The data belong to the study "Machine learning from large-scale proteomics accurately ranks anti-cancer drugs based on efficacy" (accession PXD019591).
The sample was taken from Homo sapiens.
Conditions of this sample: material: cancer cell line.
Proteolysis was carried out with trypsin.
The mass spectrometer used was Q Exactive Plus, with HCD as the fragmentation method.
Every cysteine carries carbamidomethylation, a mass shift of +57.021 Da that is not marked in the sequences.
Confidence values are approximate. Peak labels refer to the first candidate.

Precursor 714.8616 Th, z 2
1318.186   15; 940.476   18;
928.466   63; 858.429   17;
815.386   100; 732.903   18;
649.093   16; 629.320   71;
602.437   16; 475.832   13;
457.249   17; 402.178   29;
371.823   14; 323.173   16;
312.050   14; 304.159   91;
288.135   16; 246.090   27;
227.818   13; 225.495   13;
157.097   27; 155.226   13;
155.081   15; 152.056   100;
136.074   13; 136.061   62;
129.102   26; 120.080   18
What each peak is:
* 815.386 = y7
* 304.159 = y2
* 629.320 = y5
* 928.466 = y8
* 402.178 = b3
* 246.090 = MN internal
* 157.097 = b1
* 129.102 = a1
* 288.135 = b2
Shortlist:
#1 [Carbamyl]-IMNVIGEPIDER [85%]
Calculated mass: 1427.7079 Da; Mass error: +0.5 ppm; Intensity explained: 52%; Bond coverage: 7 of 11; From protein: ATP synthase F(1) complex subunit beta, mitochondrial (ATP5F1B, P06576); Residues: 144-155